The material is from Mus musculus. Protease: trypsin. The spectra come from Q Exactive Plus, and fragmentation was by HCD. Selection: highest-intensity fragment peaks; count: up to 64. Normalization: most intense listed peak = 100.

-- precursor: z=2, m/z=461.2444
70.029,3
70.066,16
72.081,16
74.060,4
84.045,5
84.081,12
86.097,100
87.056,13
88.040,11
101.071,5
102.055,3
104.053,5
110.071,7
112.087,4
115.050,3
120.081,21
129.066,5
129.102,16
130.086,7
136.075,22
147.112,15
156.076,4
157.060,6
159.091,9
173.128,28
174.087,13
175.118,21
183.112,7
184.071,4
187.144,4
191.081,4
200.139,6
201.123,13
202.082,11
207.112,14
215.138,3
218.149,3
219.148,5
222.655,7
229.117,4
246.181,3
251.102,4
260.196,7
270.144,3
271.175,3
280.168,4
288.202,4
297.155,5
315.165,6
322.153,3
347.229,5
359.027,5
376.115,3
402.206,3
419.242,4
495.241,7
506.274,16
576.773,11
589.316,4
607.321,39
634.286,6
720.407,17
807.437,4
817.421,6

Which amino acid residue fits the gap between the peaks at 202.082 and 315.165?
Gap 113.083: leucine or isoleucine (L/I), residue mass 113.084.

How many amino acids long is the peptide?
It has 8 residues.

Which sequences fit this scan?
NSLTSMLR 99%

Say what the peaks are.
74.060  immonium T
86.097  immonium L/I
87.056  a1+
104.053  immonium M
112.087  immonium R-NH3
173.128  SL-CO internal
174.087  a2+
175.118  y1+
183.112  SL-H2O internal
184.071  b2-H2O+
187.144  LT-CO internal
201.123  SL internal
202.082  b2+
215.138  LT internal
271.175  y2-NH3+
288.202  y2+
297.155  b3-H2O+
315.165  b3+
419.242  y3+
506.274  y4+
589.316  y5-H2O+
607.321  y5+
634.286  b6+
720.407  y6+
807.437  y7+

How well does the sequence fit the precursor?
Computed m/z 461.2448, giving -0.8 ppm error.